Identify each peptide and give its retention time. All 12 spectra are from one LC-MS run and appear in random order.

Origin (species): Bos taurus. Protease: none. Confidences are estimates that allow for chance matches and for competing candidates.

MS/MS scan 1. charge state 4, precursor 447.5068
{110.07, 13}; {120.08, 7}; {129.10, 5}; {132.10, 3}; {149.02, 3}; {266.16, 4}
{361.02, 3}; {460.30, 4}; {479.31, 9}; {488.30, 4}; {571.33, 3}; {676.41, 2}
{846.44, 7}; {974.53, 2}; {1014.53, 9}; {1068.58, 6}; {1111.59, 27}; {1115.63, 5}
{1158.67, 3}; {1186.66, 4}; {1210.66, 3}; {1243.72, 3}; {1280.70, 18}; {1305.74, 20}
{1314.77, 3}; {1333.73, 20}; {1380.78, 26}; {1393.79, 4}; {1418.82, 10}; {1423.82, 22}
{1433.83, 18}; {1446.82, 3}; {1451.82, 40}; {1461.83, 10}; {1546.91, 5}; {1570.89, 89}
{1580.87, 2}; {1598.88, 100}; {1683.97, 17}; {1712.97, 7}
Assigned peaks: 676.41 = y6, 1280.70 = y11, 1393.79 = y12, 266.16 = b2, 1111.59 = b10, 1380.78 = b12, 1451.82 = b13, 1598.88 = b14, 571.33 = b15+++, 1446.82 = y13-H2O, 1580.87 = b14-H2O, 1423.82 = a13, 1570.89 = a14, 488.30 = internal LRAF, 110.07 = imm H, 120.08 = imm F
Proposed peptides:
* HKGALYRIGDLRAFLG (prob. 99%)
Recorded at 52.7 min

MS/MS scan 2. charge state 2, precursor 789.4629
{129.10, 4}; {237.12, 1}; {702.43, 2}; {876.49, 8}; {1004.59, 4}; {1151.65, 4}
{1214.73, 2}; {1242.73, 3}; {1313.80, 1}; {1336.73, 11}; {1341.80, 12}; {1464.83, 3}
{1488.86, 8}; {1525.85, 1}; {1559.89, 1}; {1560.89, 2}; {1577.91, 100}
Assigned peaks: 237.12 = y2, 876.49 = y8, 1004.59 = y9, 1151.65 = y10, 1336.73 = y12, 1464.83 = y13, 702.43 = b6, 1242.73 = b11, 1341.80 = b12, 1488.86 = b13, 1214.73 = a11, 1313.80 = a12, 1577.91 = precursor
Proposed peptides:
* LKGQFKPSRSIVFA (prob. 99%)
Recorded at 37.3 min

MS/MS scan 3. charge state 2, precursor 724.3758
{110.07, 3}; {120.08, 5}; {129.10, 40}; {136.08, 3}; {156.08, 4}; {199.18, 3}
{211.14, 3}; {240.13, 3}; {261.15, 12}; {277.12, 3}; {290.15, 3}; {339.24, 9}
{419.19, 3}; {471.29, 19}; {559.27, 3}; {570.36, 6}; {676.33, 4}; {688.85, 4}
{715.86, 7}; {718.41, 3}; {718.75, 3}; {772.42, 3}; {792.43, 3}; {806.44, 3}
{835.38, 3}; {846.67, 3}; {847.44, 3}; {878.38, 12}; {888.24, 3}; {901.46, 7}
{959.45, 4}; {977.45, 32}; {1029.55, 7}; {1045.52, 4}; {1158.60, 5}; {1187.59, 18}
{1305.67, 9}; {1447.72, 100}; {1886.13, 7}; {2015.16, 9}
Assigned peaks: 261.15 = y2, 471.29 = y4, 570.36 = y5, 772.42 = y7, 901.46 = y8, 1029.55 = y9, 1158.60 = y10, 1305.67 = y11, 688.85 = y12++, 290.15 = b3, 419.19 = b4, 676.33 = b6, 878.38 = b8, 977.45 = b9, 1187.59 = b11, 959.45 = b9-H2O, 715.86 = precursor-NH3++, 211.14 = internal PL, 277.12 = internal FE, 339.24 = internal PLK, 120.08 = imm F
Proposed peptides:
* AAFEKESDVPLKN (prob. 99%)
Recorded at 32.6 min

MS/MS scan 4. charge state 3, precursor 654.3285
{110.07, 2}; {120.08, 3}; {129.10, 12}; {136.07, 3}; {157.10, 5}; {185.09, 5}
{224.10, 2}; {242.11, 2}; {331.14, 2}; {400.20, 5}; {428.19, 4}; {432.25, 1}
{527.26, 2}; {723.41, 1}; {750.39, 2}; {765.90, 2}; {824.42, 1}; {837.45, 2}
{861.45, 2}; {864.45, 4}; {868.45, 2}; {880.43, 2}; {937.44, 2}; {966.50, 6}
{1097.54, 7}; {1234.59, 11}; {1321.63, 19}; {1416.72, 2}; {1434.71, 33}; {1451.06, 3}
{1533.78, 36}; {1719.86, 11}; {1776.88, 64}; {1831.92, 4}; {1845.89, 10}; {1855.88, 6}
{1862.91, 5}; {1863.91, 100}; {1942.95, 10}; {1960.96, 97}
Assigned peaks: 432.25 = y3, 723.41 = y5, 837.45 = y6, 966.50 = y7, 1097.54 = y8, 1234.59 = y9, 1321.63 = y10, 1434.71 = y11, 1533.78 = y12, 1719.86 = y13, 1776.88 = y14, 1863.91 = y15, 185.09 = b2, 242.11 = b3, 428.19 = b4, 527.26 = b5, 880.43 = y14-NH3++, 1845.89 = y15-H2O, 224.10 = b3-H2O, 157.10 = a2, 400.20 = a4, 1960.96 = precursor, 331.14 = internal SGW, 110.07 = imm H, 136.07 = imm Y
Proposed peptides:
* PSGWVLSHMENYKKRE (prob. 99%)
Recorded at 35.0 min

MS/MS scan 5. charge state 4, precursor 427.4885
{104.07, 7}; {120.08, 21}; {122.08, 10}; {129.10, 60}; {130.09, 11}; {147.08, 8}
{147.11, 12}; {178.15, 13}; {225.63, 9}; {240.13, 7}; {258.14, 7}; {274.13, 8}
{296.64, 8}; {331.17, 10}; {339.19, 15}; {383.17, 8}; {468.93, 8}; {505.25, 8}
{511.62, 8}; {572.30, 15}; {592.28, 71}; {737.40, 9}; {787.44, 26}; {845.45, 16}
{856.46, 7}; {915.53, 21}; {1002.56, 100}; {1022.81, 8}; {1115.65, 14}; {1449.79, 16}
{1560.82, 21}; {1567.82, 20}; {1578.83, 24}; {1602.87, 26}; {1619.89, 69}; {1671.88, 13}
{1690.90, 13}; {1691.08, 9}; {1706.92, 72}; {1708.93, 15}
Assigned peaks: 147.11 = y1, 787.44 = y6, 915.53 = y7, 1002.56 = y8, 1115.65 = y9, 511.62 = y12+++, 1619.89 = y13, 331.17 = b3, 592.28 = b5, 296.64 = b5++, 1560.82 = b13, 129.10 = y1-H2O, 130.09 = y1-NH3, 258.14 = y2-NH3, 1602.87 = y13-NH3, 147.08 = a2, 1706.92 = precursor, 505.25 = internal SRFN, 120.08 = imm F
Proposed peptides:
* SSRFNLSKNRELQK (prob. 99%)
Recorded at 25.4 min

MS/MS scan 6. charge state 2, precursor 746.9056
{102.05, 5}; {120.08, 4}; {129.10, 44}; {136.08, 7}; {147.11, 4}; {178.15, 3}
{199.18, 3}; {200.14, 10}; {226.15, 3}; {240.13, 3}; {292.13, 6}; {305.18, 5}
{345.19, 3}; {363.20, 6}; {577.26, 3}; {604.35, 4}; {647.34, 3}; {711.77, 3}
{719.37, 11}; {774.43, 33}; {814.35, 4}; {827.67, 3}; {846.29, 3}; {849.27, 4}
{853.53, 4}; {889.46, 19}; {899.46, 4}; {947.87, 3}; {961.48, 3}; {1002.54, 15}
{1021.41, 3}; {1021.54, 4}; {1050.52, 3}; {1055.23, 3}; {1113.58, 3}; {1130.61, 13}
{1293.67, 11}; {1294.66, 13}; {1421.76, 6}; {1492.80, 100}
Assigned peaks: 147.11 = y1, 305.18 = y3, 774.43 = y8, 889.46 = y9, 1002.54 = y10, 1130.61 = y11, 1293.67 = y12, 647.34 = y12++, 1421.76 = y13, 200.14 = b2, 363.20 = b3, 604.35 = b5, 719.37 = b6, 129.10 = y1-H2O, 1113.58 = y11-NH3, 345.19 = b3-H2O, 899.46 = b8-H2O, 1492.80 = precursor, 292.13 = internal YQ, 136.08 = imm Y
Proposed peptides:
* AKYQLDPTASISAK (prob. 99%)
Recorded at 38.5 min

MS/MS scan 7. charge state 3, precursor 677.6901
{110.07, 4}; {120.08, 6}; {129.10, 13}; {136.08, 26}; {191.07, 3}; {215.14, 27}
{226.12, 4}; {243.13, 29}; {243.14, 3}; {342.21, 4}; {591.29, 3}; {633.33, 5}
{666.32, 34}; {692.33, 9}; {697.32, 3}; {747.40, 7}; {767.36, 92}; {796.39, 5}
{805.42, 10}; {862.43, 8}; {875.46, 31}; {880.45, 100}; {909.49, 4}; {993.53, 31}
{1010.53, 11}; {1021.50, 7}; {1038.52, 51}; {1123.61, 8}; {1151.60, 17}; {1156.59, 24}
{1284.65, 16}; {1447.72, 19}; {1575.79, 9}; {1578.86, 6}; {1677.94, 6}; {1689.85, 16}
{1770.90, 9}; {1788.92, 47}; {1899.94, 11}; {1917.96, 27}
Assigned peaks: 191.07 = y2, 666.32 = y6, 767.36 = y7, 880.45 = y8, 993.53 = y9, 1156.59 = y10, 1284.65 = y11, 1447.72 = y12, 1689.85 = y14, 1788.92 = y15, 1917.96 = y16, 243.13 = b2, 747.40 = b6, 875.46 = b7, 1038.52 = b8, 1151.60 = b9, 1578.86 = b13, 1677.94 = b14, 591.29 = y5-H2O, 862.43 = y8-H2O, 1770.90 = y15-H2O, 1899.94 = y16-H2O, 1021.50 = b8-NH3, 215.14 = a2, 1010.53 = a8, 1123.61 = a9, 243.14 = internal NK, 136.08 = imm Y
Proposed peptides:
* LEVNKYQYLLTGRVYDG (prob. 99%)
Recorded at 57.7 min

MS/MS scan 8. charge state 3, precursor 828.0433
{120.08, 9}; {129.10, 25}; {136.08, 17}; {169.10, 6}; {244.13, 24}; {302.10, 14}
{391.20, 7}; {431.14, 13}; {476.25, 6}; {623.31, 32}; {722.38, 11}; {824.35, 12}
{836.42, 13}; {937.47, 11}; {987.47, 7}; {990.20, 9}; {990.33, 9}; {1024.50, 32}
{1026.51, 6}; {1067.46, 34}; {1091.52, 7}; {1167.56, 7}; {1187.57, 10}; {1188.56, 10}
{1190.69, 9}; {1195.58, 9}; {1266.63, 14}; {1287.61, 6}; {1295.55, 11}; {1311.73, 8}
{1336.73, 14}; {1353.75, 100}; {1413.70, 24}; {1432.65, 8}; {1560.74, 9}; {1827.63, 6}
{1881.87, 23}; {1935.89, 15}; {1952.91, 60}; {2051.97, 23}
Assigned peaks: 476.25 = y4, 623.31 = y5, 722.38 = y6, 836.42 = y7, 937.47 = y8, 1024.50 = y9, 1187.57 = y10, 1432.65 = y12, 1560.74 = y13, 1881.87 = y16, 1952.91 = y17, 2051.97 = y18, 302.10 = b3, 431.14 = b4, 1295.55 = b12, 1935.89 = y17-NH3, 120.08 = imm F, 136.08 = imm Y, 1188.56 = y10 13C
Proposed peptides:
* DGEEVATGYKNMYSTNVFTERA (prob. 99%)
Recorded at 55.1 min

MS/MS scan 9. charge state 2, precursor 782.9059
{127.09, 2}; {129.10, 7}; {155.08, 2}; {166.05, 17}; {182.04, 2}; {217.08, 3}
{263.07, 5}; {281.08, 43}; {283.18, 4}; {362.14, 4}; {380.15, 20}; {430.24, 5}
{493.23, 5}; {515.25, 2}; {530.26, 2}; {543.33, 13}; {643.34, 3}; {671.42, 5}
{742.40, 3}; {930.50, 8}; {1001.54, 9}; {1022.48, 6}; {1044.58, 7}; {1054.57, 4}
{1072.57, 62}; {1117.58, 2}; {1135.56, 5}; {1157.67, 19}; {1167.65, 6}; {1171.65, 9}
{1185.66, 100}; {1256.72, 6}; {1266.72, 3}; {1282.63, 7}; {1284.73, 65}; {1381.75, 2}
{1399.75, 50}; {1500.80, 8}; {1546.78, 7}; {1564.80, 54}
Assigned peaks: 166.05 = y1, 281.08 = y2, 380.15 = y3, 493.23 = y4, 1022.48 = y10, 1135.56 = y11, 1282.63 = y12, 155.08 = b2, 283.18 = b3, 430.24 = b4, 543.33 = b5, 671.42 = b6, 930.50 = b9, 1001.54 = b10, 1072.57 = b11, 1185.66 = b12, 1284.73 = b13, 1399.75 = b14, 217.08 = y2-CH4SO, 263.07 = y2-H2O, 362.14 = y3-H2O, 1054.57 = b11-H2O, 1167.65 = b12-H2O, 1266.72 = b13-H2O, 1381.75 = b14-H2O, 127.09 = a2, 1044.58 = a11, 1256.72 = a13, 1564.80 = precursor
Proposed peptides:
* GPKFLKSGDAAIVDM[+15.9949] (prob. 99%)
Recorded at 39.7 min

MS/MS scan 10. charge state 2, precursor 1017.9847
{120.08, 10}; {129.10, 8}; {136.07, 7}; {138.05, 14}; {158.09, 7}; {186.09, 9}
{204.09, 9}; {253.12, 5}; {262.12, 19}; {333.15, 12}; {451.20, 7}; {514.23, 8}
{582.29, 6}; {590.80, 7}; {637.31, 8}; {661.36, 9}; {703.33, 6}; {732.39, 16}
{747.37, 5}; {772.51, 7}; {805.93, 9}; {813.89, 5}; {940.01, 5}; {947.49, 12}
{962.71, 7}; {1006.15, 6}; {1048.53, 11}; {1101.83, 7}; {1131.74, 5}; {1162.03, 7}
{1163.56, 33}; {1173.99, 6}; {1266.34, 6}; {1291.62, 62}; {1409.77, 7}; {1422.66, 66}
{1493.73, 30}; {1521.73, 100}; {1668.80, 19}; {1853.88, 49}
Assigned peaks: 253.12 = y2, 514.23 = y4, 661.36 = b5, 732.39 = b6, 947.49 = b8, 1048.53 = b9, 1163.56 = b10, 582.29 = b10++, 1291.62 = b11, 1422.66 = b12, 1521.73 = b13, 1668.80 = b14, 1853.88 = b16, 637.31 = b11-H2O++, 703.33 = b12-NH3++, 1493.73 = a13, 158.09 = internal NA-CO, 186.09 = internal NA, 262.12 = internal FN, 333.15 = internal FNA, 120.08 = imm F, 136.07 = imm Y
Proposed peptides:
* LDRIYASQTDQMVFNAY (prob. 99%)
Recorded at 62.1 min

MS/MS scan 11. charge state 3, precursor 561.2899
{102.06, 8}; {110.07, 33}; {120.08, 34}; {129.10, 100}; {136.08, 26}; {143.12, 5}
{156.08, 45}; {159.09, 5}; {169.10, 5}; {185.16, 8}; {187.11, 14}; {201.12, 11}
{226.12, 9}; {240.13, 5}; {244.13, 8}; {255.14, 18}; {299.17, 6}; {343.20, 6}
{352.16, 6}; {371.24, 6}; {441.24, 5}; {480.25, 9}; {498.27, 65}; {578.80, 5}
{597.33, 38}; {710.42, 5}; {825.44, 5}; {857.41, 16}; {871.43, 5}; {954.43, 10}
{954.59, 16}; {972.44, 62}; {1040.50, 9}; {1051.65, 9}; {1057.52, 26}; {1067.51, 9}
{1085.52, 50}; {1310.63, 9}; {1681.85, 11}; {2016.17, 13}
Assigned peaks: 156.08 = y1, 255.14 = y2, 441.24 = y4, 498.27 = y5, 597.33 = y6, 299.17 = y6++, 710.42 = y7, 825.44 = y8, 352.16 = b3, 480.25 = b4, 857.41 = b7, 972.44 = b8, 1085.52 = b9, 954.43 = b8-H2O, 1067.51 = b9-H2O, 1310.63 = b12-H2O, 187.11 = a2, 1057.52 = a9, 1681.85 = precursor, 226.12 = internal VGS-H2O, 244.13 = internal VGS, 343.20 = internal VGSV, 102.06 = imm E, 110.07 = imm H, 120.08 = imm F
Proposed peptides:
* DVHKFTEDLVGSVVH (prob. 99%)
Recorded at 56.0 min

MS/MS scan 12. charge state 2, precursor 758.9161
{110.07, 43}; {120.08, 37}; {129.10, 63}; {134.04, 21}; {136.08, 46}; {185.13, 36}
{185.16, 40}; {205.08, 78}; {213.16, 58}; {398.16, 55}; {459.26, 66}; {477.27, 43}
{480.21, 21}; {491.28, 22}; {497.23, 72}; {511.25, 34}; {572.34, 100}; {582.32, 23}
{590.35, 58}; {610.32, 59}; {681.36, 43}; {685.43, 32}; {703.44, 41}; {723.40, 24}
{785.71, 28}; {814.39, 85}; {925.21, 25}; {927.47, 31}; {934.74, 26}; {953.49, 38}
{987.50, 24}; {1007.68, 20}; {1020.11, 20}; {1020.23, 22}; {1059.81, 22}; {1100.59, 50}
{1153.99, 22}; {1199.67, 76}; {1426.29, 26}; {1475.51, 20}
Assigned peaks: 134.04 = y1, 205.08 = y2, 814.39 = y8, 927.47 = y9, 213.16 = b2, 477.27 = b4, 590.35 = b5, 703.44 = b6, 1100.59 = b10, 1199.67 = b11, 459.26 = b4-H2O, 572.34 = b5-H2O, 685.43 = b6-H2O, 185.16 = a2, 185.13 = internal IA, 398.16 = internal PNGE, 491.28 = internal YTIL, 497.23 = internal PNGEV, 610.32 = internal PNGEVI, 136.08 = imm Y
Proposed peptides:
* LVYTILPNGEVIAD (prob. 99%)
Recorded at 77.5 min